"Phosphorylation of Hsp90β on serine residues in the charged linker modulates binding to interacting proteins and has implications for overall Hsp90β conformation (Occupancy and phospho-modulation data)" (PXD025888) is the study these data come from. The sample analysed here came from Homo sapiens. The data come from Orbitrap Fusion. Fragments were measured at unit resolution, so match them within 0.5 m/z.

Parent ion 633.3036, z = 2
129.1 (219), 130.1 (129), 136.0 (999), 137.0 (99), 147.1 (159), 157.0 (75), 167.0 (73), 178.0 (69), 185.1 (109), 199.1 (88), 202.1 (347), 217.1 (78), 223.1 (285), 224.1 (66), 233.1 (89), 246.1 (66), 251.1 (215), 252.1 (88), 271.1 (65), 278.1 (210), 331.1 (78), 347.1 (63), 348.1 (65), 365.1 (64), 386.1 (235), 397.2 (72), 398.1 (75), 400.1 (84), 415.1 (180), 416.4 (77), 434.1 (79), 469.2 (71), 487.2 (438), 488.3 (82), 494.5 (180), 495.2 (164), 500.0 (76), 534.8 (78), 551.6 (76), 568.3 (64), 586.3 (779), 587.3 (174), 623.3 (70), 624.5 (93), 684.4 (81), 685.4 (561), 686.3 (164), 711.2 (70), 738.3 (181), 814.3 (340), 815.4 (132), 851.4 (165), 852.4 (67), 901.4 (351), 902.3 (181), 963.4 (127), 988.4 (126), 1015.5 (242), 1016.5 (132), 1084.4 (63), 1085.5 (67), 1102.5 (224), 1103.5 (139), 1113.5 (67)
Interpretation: YSNSEVVTGSGR(+10)
How sure: 0.99
Elemental formula: C45[13C]6H82N12[15N]4O21
Mass error: +0.3 ppm
From protein: Cytoplasmic FMR1-interacting protein 1 (CYFIP1, Q7L576)
Organism: Homo sapiens
Order not shown by the fragments: G9-G11
Peak assignments:
167.0,y1-H2O+
185.1,y1+
223.1,a2+
233.1,b2-H2O+
251.1,b2+
347.1,b3-H2O+
348.1,b3-NH3+
365.1,b3+
386.1,y4+
434.1,b4-H2O+
469.2,y5-H2O+
487.2,y5+
488.3,y5+ M+1
568.3,y6-H2O+
586.3,y6+
587.3,y6+ M+1
624.5,precursor-H2O++
685.4,y7+
686.3,y7+ M+1
814.3,y8+
815.4,y8+ M+1
901.4,y9+
902.3,y9+ M+1
1015.5,y10+
1016.5,y10+ M+1
1084.4,y11-H2O+
1085.5,y11-NH3+
1102.5,y11+
1103.5,y11+ M+1